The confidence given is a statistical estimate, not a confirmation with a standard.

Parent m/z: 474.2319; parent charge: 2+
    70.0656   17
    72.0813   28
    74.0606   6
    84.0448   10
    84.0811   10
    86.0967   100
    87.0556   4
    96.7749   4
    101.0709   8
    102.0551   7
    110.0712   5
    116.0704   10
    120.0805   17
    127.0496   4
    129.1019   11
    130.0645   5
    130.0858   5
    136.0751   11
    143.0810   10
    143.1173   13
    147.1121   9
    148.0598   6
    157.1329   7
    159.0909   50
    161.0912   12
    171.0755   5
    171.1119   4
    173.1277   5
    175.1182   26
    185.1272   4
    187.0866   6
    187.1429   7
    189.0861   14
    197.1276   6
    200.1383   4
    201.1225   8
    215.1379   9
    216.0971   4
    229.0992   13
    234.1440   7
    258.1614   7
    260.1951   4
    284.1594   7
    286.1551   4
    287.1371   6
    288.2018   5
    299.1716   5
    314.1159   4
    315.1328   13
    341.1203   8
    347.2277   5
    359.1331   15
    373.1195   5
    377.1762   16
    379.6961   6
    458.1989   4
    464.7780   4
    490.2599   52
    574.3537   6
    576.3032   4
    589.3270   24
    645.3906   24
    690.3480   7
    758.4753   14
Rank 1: GDWVISDR (98%)
Mods: none
Chemical formula: C41H62N12O14
Cleavages seen: 4 of 7
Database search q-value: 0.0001
Measured neutral mass: 946.449 Da
Peaks accounted for: 72.0813 = immonium V | 86.0967 = immonium L/I | 159.0909 = immonium W | 173.1277 = int. IS-CO | 175.1182 = y1 | 201.1225 = int. IS | 258.1614 = int. WV-CO | 286.1551 = int. WV | 341.1203 = b3-H2O | 359.1331 = b3 | 377.1762 = y3 | 379.6961 = y6-NH3++ | 458.1989 = b4 | 490.2599 = y4 | 589.3270 = y5

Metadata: Conditions of this sample: organism: Synechococcus; treatment: cyanophage infection. The peptides result from digestion with trypsin. The spectra come from Q Exactive, and fragmentation was by HCD.